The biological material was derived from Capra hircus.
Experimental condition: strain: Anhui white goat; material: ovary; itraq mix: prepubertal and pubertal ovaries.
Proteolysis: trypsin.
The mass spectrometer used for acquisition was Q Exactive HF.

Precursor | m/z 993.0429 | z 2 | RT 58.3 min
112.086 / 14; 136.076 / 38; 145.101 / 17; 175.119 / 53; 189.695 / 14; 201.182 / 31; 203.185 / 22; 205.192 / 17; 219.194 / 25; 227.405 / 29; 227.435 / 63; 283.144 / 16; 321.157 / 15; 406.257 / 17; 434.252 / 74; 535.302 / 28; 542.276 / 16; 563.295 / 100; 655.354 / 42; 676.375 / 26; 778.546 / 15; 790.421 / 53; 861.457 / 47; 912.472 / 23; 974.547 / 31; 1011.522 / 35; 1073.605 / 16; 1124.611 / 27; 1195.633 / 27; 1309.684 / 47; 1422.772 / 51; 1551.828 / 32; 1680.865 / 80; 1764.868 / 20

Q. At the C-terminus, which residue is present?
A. Arginine, symbol R.

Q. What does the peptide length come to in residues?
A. Its length is 14 residues.

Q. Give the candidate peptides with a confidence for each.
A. (itraq8)-EEINALVQELGFYR - 90%

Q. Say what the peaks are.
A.
112.086: Imm-R-NH3
136.076: Imm-Y
175.119: y1
321.157: y2-NH3
406.257: a1
434.252: b1
535.302: a2
542.276: y4
563.295: b2
655.354: y5
676.375: b3
790.421: b4
861.457: b5
912.472: y7
974.547: b6
1011.522: y8
1073.605: b7
1124.611: y9
1195.633: y10
1309.684: y11
1422.772: y12
1551.828: y13

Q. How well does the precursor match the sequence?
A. Taking 993.0359 as the calculated m/z, the error equals +7.0 ppm.

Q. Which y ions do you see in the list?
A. y1, y4, y5, y7, y8, y9, y10, y11, y12 and y13.

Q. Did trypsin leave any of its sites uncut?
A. No, none.

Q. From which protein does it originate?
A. Selenoprotein M (A0A8C2S5J4), residues 99 to 112 (shared; other genes: 1).